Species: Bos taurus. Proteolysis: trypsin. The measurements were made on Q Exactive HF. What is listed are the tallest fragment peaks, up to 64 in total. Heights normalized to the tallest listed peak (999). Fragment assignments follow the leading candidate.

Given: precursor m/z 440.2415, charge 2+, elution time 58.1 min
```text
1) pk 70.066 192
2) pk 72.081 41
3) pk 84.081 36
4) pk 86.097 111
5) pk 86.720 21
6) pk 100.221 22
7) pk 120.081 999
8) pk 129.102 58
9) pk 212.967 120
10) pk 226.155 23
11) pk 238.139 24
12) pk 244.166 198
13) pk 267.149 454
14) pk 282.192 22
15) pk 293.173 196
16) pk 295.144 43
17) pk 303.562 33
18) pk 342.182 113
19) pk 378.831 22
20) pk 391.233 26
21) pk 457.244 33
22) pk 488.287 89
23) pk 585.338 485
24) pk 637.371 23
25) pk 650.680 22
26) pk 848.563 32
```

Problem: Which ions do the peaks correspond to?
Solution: Imm-P at 70.07; Imm-K-NH3 at 84.08; Imm-F at 120.08; y1-H2O at 129.10; y2-H2O at 226.16; y2 at 244.17; a2 at 267.15; y5++ at 293.17; b2 at 295.14; int(FPP) at 342.18; y3 at 391.23; y4 at 488.29; y5 at 585.34

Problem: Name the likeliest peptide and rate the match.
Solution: FFPPFPK
How sure: 0.99

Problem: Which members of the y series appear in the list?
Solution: y2, y3, y4 and y5.